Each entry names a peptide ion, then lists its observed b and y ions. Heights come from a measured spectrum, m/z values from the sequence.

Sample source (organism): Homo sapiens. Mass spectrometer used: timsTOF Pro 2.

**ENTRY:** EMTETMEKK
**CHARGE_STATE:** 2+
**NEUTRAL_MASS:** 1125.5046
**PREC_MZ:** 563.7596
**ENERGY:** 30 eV
Mass & INTENSITY & annotation \\
261.090 & 24 & b2+ \\
275.208 & 41 & y2+ \\
362.138 & 25 & b3+ \\
404.250 & 23 & y3+ \\
491.181 & 20 & b4+ \\
535.291 & 41 & y4+ \\
592.228 & 27 & b5+ \\
636.339 & 78 & y5+ \\
723.269 & 19 & b6+ \\
765.381 & 37 & y6+ \\
852.311 & 10 & b7+ \\
866.429 & 100 & y7+ \\
980.406 & 14 & b8+ \\
997.469 & 21 & y8+ \\

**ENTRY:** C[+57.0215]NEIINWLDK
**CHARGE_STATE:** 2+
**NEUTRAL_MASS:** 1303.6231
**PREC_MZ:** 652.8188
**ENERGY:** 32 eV
Mass & INTENSITY & annotation \\
262.140 & 25 & y2+ \\
275.081 & 47 & b2+ \\
375.224 & 8 & y3+ \\
404.123 & 19 & b3+ \\
517.208 & 17 & b4+ \\
561.303 & 34 & y4+ \\
630.292 & 23 & b5+ \\
675.346 & 45 & y5+ \\
744.334 & 10 & b6+ \\
788.430 & 100 & y6+ \\
901.514 & 55 & y7+ \\
930.414 & 16 & b7+ \\
1030.557 & 45 & y8+ \\
1144.600 & 20 & y9+ \\

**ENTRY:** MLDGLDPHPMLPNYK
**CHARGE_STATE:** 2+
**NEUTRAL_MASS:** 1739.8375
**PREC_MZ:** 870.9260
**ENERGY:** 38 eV
Mass & INTENSITY & annotation \\
360.159 & 100 & b3+ \\
521.272 & 99 & y4+ \\
634.356 & 55 & y5+ \\
645.291 & 12 & b6+ \\
742.344 & 81 & b7+ \\
765.396 & 13 & y6+ \\
862.449 & 67 & y7+ \\
879.403 & 30 & b8+ \\
999.508 & 71 & y8+ \\
1096.561 & 48 & y9+ \\
1211.588 & 57 & y10+ \\
1220.580 & 76 & b11+ \\
1324.672 & 27 & y11+ \\
1496.720 & 42 & y13+ \\

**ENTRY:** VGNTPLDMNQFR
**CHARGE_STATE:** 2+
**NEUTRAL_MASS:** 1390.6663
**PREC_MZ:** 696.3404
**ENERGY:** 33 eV
Mass & INTENSITY & annotation \\
271.140 & 64 & b3+ \\
322.187 & 37 & y2+ \\
372.188 & 53 & b4+ \\
469.241 & 50 & b5+ \\
564.289 & 47 & y4+ \\
582.325 & 43 & b6+ \\
695.329 & 38 & y5+ \\
697.352 & 76 & b7+ \\
810.356 & 51 & y6+ \\
923.440 & 57 & y7+ \\
1020.493 & 100 & y8+ \\
1070.494 & 16 & b10+ \\
1121.541 & 50 & y9+ \\
1292.605 & 16 & y11+ \\